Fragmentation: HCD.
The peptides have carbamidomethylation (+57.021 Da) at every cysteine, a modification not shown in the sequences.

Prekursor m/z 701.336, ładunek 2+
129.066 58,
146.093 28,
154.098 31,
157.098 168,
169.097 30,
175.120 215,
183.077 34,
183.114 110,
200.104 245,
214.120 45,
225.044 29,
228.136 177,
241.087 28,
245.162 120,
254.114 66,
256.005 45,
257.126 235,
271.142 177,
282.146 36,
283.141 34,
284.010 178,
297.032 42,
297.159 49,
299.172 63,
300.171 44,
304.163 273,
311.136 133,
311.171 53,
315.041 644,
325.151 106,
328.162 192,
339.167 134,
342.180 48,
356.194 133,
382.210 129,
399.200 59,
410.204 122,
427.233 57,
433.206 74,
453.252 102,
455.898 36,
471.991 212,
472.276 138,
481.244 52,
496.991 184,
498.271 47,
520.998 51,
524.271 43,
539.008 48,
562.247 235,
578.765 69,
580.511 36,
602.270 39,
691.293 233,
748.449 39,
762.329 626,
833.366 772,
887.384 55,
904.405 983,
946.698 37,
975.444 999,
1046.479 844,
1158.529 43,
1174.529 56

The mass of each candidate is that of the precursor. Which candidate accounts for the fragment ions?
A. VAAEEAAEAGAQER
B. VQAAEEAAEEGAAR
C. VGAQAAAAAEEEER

It is C, VGAQAAAAAEEEER. Counting the matched b and y ions gives 2 for A, 4 for B and 16 for C.

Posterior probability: 0.99
Explained peaks: int. GA at 129.066 | b2 at 157.098 | y1 at 175.120 | int. AQ at 200.104 | int. AAA at 214.120 | b3 at 228.136 | int. GAQ at 257.126 | int. AQA at 271.142 | y2 at 304.163 | int. GAQA at 328.162 | b4-NH3 at 339.167 | int. AQAA at 342.180 | b4 at 356.194 | b5-NH3 at 410.204 | b5 at 427.233 | y3 at 433.206 | b6-NH3 at 481.244 | b6 at 498.271 | y4 at 562.247 | y11-H2O++ at 578.765 | y5 at 691.293 | y6 at 762.329 | y7 at 833.366 | y8-NH3 at 887.384 | y8 at 904.405 | y9 at 975.444 | y10 at 1046.479 | y11 at 1174.529